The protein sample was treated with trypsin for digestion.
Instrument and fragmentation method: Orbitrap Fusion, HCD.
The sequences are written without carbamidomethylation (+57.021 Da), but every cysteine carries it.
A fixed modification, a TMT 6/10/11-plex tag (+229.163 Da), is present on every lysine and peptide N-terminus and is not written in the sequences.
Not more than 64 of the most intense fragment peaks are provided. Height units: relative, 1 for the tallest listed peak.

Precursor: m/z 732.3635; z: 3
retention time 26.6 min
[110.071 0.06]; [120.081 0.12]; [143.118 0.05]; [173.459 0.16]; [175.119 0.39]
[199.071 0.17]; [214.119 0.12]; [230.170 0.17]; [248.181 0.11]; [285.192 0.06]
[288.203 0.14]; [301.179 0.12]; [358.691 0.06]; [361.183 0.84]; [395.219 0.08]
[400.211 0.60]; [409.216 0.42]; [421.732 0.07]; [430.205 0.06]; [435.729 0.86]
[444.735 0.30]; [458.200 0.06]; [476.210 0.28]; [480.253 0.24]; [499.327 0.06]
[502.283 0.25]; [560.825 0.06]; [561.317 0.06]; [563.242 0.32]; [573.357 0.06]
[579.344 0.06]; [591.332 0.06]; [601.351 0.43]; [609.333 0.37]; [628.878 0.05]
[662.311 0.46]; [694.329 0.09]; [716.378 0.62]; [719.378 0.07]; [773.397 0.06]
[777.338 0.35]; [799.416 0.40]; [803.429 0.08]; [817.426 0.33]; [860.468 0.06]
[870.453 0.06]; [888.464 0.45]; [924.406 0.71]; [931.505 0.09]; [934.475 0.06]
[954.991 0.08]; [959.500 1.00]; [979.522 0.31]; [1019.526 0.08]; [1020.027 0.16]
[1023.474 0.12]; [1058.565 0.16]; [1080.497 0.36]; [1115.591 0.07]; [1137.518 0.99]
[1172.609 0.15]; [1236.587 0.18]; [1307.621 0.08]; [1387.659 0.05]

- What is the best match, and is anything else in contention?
  GTGGVDTAAVGGVFDVSN(deam)ADR
Assignment confidence: 0.99

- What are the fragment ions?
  {"120.081": "imm(F)", "175.119": "y1", "214.119": "int GGV", "230.170": "whole tag", "361.183": "y3", "458.200": "y4-H2O", "476.210": "y4", "502.283": "b4", "563.242": "y5", "573.357": "a5", "601.351": "b5", "662.311": "y6", "716.378": "b6", "777.338": "y7", "799.416": "b7-H2O", "817.426": "b7", "860.468": "a8", "870.453": "b8-H2O", "888.464": "b8", "924.406": "y8", "931.505": "a9", "959.500": "b9", "1023.474": "y9", "1058.565": "b10", "1080.497": "y10", "1115.591": "b11", "1137.518": "y11", "1172.609": "b12", "1236.587": "y12", "1307.621": "y13"}

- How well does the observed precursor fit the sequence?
  The expected m/z is 732.3641, making the error -0.8 ppm.